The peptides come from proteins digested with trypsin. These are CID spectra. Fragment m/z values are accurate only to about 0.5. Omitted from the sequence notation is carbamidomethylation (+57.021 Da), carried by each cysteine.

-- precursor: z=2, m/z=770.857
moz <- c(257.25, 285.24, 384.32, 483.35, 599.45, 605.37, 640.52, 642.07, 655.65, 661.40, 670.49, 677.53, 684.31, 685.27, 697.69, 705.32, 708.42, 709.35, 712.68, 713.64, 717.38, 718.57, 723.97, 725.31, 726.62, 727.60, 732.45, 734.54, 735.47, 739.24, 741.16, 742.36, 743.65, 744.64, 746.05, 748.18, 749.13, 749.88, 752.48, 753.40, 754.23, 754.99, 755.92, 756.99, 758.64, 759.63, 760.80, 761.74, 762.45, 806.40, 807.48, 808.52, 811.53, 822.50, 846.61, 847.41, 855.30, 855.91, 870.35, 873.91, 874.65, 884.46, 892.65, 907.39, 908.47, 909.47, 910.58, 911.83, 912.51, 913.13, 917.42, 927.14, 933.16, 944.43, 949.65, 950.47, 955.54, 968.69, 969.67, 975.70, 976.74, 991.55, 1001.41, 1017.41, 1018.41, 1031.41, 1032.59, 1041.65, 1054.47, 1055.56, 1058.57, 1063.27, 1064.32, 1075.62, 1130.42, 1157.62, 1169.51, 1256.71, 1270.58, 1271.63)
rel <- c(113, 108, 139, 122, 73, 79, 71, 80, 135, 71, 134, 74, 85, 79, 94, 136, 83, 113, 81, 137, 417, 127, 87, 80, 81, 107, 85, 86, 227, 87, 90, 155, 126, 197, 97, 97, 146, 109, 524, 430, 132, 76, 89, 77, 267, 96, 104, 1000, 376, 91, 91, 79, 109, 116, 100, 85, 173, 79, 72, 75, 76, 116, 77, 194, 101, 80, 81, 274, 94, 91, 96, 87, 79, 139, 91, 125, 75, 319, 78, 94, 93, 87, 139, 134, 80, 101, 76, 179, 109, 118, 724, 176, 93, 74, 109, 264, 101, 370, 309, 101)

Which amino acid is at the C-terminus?
R (arginine).

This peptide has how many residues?
Residue count: 14.

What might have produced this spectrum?
NGVTDFTNSIEGMR
Probability: 0.99

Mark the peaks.
y5 = 605.37; b7-H2O = 717.38; b7-H2O 13C = 718.57; b7 = 735.47; prec-H2O++ = 761.74; y7 = 806.40; y8 = 907.39; y8 13C = 908.47; b10-H2O = 1031.41; y9 = 1054.47; y10 = 1169.51; y11 = 1270.58; y11 13C = 1271.63